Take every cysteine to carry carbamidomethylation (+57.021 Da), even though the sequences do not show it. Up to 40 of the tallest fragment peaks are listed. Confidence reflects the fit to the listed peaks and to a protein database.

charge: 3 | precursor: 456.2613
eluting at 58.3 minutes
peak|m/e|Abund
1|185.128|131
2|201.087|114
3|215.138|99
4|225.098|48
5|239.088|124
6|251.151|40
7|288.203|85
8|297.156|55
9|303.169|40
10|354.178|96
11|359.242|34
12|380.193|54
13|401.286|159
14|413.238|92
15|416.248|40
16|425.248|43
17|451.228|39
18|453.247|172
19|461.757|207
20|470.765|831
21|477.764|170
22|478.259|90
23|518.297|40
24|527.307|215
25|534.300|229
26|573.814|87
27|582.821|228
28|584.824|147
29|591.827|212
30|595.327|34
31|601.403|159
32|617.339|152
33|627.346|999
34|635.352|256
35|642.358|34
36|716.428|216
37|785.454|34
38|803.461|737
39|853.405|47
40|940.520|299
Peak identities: 288.20 (y2+); 401.29 (y3+); 601.40 (y5+); 716.43 (y6+); 803.46 (y7+); 940.52 (y8+); 470.77 (y8++); 527.31 (y9++); 591.83 (y10++); 627.35 (y11++); 185.13 (b2+); 853.41 (b8+); 785.45 (y7-H2O+); 461.76 (y8-H2O++); 518.30 (y9-H2O++); 582.82 (y10-H2O++); 201.09 (int. AE); 225.10 (int. HS); 251.15 (int. IH); 380.19 (int. EIH); 451.23 (int. AEIH)
Interpretation: LAEIHSDSIILR (firm, 99%)
Elemental formula: C60H103N17O19; Precursor mass error: +0.3 ppm; Share of listed intensity explained: 71%; From protein: Reelin (RELN, P78509); Residues: 192-203; Protein's organism: Homo sapiens; Precursor neutral mass: 1365.762 Da; Stretches of unproven order: L11-R12

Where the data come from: Derived from Homo sapiens. The study characterises the protein content of microvesicles isolated from pooled human cerebrospinal fluid. Microvesicles from two CSF pools were separated by gel electrophoresis, and gel bands were analysed by high-sensitivity LC-MS/MS. Recorded for this sample: material: cerebrospinal fluid microvesicles. Method used for fragmentation: HCD.